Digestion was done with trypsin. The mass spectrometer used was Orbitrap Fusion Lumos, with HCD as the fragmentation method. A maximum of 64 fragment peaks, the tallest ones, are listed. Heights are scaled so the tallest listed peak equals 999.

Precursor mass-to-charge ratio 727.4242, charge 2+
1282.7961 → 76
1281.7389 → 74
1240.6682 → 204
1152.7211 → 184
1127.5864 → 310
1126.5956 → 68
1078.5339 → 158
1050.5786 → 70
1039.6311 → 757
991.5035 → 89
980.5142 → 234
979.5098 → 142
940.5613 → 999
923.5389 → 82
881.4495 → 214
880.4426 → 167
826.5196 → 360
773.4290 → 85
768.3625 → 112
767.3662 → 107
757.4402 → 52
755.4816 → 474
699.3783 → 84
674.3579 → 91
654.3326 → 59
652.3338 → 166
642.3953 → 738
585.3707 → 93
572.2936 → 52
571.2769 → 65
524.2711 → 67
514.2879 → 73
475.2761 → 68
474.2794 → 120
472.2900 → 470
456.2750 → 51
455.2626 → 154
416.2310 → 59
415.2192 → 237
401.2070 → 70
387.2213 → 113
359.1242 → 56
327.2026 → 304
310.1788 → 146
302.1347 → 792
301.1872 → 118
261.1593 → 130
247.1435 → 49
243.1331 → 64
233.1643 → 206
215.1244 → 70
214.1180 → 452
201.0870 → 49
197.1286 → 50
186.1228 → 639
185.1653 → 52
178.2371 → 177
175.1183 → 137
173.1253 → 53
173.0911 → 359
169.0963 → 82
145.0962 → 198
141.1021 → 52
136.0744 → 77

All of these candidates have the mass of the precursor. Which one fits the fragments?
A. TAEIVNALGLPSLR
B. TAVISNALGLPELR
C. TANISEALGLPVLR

Answer: A

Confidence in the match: 99%
Identified fragments:
mz,ion
145.0962,a2
173.0911,b2
175.1183,y1
201.0870,int. AE
243.1331,int. EI
302.1347,b3
415.2192,b4
455.2626,y4-17
472.2900,y4
514.2879,b5
585.3707,y5
642.3953,y6
699.3783,b7
755.4816,y7
826.5196,y8
923.5389,y9-17
940.5613,y9
1039.6311,y10
1152.7211,y11
1281.7389,y12
Likely co-fragmented peptide: NVLFVIDGADVYK/2 at m/z 726.89, with b2 214.1180, y2 310.1788, b3 327.2026, y4 524.2711, y6 652.3338, y8 880.4426, y9 979.5098